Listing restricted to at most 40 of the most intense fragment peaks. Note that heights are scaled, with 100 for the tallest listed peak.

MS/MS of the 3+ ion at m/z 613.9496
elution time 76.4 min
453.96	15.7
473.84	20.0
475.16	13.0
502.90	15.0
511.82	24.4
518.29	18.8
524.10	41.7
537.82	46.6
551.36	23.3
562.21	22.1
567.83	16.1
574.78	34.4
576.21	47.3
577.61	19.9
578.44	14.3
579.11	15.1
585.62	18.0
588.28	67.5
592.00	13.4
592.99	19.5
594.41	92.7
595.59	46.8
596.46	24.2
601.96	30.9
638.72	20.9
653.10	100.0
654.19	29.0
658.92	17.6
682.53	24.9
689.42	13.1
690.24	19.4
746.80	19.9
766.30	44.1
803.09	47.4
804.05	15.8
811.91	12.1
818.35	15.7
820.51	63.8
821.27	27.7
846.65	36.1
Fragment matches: 524.10 y4 | 653.10 y5 | 766.30 y6 | 511.82 y8^2 | 746.80 y12^2 | 820.51 y13^2 | 689.42 b6 | 818.35 b7 | 473.84 b8^2 | 537.82 b9^2 | 594.41 b10^2 | 658.92 b11^2 | 576.21 b5 or y9^2 | 654.19 y5 13C
Match: TVFNNLEQQLEC(cam)C(cam)GK (confidence 0.99)
Formula: C76H122N22O27S2
Theoretical neutral mass: 1838.8291 Da
Error: -1.2 ppm
Explained intensity: 48%
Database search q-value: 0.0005

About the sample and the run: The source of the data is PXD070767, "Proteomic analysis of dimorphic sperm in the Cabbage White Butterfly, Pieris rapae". The sample under study is from Pieris rapae rapae. Sample conditions: health: wild-caught adult male. The enzyme used for digestion was trypsin. The measurements used Orbitrap Fusion Lumos as the mass spectrometer and CID for fragmentation. MS2 resolution: low (0.5 m/z tolerance).